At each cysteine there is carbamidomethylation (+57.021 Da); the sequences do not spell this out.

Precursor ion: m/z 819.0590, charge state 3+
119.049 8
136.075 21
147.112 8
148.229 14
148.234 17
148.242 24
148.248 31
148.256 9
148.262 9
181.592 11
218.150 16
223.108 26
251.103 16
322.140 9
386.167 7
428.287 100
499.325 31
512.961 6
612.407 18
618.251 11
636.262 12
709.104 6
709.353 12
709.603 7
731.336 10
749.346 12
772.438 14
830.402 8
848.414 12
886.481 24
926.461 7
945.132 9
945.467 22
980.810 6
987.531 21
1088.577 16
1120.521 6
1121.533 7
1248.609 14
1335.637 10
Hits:
1) SYAGQEIVSNASCTTNCLAPLAK - 99%
PTMs: only the fixed ones
Chemical formula: C102H167N29O37S2
Theoretical neutral mass: 2454.1519 Da
Error: +1.3 ppm
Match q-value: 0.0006
Residues whose order the peaks leave open: S1-Y2, G4-E6, S9-A11, P20-L21
Matched peaks:
| m/z | ion |
|---|---|
| 428.287 | y4 |
| 499.325 | y5 |
| 223.108 | a2 |
| 886.481 | y8 |
| 136.075 | immonium Y |
| 987.531 | y9 |
| 612.407 | y6 |
| 1088.577 | y10 |
| 218.150 | y2 |
| 251.103 | b2 |
| 772.438 | y7 |
| 1248.609 | y11 |
| 636.262 | b6 |
| 848.414 | b8 |
| 749.346 | b7 |
| 618.251 | b6-H2O |
| 731.336 | b7-H2O |
| 1335.637 | y12 |
| 322.140 | b3 |
| 830.402 | b8-H2O |
| 147.112 | y1 |
| 386.167 | int. AGQE |
| 1121.533 | b11 isotope |
| 1120.521 | b11 |

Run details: The proteins underwent trypsin digestion. Acquisition instrument: Orbitrap Eclipse.